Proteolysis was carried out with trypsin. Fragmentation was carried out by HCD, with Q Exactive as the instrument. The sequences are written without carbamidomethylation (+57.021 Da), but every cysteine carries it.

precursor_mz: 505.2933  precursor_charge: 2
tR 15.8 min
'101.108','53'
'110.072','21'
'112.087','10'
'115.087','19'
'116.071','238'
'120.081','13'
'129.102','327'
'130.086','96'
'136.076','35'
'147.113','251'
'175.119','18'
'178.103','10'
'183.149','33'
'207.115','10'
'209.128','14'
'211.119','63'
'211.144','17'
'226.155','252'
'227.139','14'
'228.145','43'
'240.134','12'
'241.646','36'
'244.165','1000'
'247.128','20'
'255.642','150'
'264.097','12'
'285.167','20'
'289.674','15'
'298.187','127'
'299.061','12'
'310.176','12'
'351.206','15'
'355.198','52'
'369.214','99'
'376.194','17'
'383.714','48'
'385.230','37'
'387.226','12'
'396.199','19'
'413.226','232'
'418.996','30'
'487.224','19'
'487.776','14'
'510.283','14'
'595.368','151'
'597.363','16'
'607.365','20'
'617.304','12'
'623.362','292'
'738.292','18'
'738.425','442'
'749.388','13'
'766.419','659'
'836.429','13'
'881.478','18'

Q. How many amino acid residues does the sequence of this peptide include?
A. 9 residues.

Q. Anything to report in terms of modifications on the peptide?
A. Yes. Mods: methylation on E7.

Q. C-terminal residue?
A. K = lysine.

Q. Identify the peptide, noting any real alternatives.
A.
1) ARGQPLE[+14.0157]PK (confidence 0.90)

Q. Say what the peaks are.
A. immonium K 101.108, immonium R-NH3 112.087, y1-H2O 129.102, y1-NH3 130.086, y1 147.113, int. PL-CO 183.149, b4^2+ 207.115, b2-NH3 211.119, int. PL 211.144, y2-H2O 226.155, y2-NH3 227.139, b2 228.145, y2 244.165, b5-NH3^2+ 247.128, b5^2+ 255.642, b3 285.167, y3-H2O 369.214, b7^2+ 383.714, a4 385.230, y3 387.226, b4-NH3 396.199, b4 413.226, b5 510.283, a6 595.368, y5 597.363, b6 623.362, a7 738.425, b7-NH3 749.388, b7 766.419

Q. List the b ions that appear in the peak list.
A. b2, b3, b4, b5, b6 and b7.